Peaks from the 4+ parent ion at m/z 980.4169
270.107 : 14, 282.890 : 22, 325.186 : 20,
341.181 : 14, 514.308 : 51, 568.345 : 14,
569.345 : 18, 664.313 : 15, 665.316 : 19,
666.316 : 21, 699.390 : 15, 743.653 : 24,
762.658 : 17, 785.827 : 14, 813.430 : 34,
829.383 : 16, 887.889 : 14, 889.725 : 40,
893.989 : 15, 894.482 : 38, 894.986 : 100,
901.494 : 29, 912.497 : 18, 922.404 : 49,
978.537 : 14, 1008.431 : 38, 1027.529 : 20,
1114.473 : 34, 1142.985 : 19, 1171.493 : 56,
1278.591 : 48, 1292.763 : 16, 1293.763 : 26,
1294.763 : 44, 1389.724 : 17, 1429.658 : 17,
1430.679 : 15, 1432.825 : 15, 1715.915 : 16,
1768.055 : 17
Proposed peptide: NDQDTWDYTNPNLGGPDGDADGN(+0.98)GSNAEDVNANPNKR
Probability: 45%
Other candidates: NDQDTWDYTNPNLGGPDGDADGNGSN(+0.98)AEDVNANPNKR 40%
From protein: Heterogeneous nuclear ribonucleoprotein L (HNRNPL, A0A671URG9)
Residues: 214-250
Protein's organism: Sparus aurata
Peak annotations, assuming the first: 1171.493 (y24++), 514.308 (y4), 922.404 (y18++), 1008.431 (y20++), 813.430 (y7), 1114.473 (y22++), 325.186 (int. PNL), 1027.529 (y9), 1142.985 (y23++), 912.497 (y8), 829.383 (y16++), 699.390 (y6), 270.107 (int. GPD)

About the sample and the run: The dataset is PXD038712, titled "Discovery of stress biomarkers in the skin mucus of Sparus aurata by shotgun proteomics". Species of origin: Sparus aurata. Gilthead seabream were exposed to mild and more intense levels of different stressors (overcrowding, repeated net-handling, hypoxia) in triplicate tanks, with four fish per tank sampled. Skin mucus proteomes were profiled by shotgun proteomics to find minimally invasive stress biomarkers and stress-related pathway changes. The sample: material: skin mucus; treatment: hypoxia. Digestion protease: trypsin. Spectra were acquired on Q Exactive.